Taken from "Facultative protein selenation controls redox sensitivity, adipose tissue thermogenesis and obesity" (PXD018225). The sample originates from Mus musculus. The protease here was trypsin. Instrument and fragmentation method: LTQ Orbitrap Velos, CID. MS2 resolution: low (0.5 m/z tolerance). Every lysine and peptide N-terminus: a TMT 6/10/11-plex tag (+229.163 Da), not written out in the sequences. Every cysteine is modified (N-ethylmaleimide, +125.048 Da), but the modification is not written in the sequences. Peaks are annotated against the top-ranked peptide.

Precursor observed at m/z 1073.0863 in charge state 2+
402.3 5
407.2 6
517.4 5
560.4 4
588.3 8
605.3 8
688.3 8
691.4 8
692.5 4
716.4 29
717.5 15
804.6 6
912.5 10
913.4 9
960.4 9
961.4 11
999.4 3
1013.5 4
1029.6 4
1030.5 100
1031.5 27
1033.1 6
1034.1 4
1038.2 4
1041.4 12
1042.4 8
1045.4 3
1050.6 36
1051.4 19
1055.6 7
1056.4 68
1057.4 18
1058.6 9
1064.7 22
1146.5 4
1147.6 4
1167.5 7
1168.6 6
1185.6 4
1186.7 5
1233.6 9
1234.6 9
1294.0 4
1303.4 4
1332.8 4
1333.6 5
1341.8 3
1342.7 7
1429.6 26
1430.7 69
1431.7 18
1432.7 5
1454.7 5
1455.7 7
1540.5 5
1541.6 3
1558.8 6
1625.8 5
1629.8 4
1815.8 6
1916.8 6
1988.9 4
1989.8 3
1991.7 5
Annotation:
y7 691.4
y8 +L 804.6
y10 +GV 960.4
y12 +SV 1146.5
y13 +S 1233.6
y14 +V 1332.8
y15 +P 1429.6
b2 +TA 402.3
b3 +S(fo) 517.4
b4 +A 588.3
b5 +Q 716.4
b7 +PV 912.5
b8 +S 999.4
b10 +SV 1185.6
b12 +GV 1341.8
b13 +L 1454.7
b10-H2O 1167.5
a4 560.4
a5 688.3
a9 1058.6
y7 M+1 692.5
b5 M+1 717.5
y13 M+1 1234.6
Top hit: TAS(fo)AQPVSSVGVLGLGTMGR
Confidence: 75%
Could also be: T(fo)ASAQPVSSVGVLGLGTMGR, probability 10%